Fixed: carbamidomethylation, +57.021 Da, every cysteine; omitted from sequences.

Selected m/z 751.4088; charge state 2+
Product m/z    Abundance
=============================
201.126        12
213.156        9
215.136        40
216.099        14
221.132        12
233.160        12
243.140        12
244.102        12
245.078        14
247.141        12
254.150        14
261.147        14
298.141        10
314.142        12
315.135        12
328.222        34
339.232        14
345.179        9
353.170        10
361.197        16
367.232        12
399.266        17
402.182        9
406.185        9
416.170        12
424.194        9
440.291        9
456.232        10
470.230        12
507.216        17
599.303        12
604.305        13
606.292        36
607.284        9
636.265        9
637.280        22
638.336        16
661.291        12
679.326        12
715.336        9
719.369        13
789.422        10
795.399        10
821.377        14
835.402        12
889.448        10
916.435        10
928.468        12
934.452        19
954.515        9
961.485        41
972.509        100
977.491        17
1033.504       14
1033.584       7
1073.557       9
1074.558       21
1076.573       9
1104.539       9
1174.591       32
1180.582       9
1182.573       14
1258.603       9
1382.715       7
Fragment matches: 507.22 y(5), 606.29 y(6), 719.37 y(7), 972.51 y(10), 1174.59 y(12), 215.14 b(2), 328.22 b(3), 399.27 b(4), 954.52 y(10)-H2O, 254.15 int. PGV, 367.23 int. PGVI
Top candidate: TLLAMPGVIVGDMGK
Confidence: 99%
Matched intensity: 33%
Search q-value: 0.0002
Protein match: Acyl-coenzyme A oxidase (acox3, A0A8C7VDA5)
Taxon: Oncorhynchus mykiss
Stretches of unproven order: T1-L2, P6-V8, G11-K15

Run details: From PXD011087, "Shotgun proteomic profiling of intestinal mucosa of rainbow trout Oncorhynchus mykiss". Sample organism: Oncorhynchus mykiss. Proteolysis: trypsin. The mass spectrometer was TripleTOF 5600.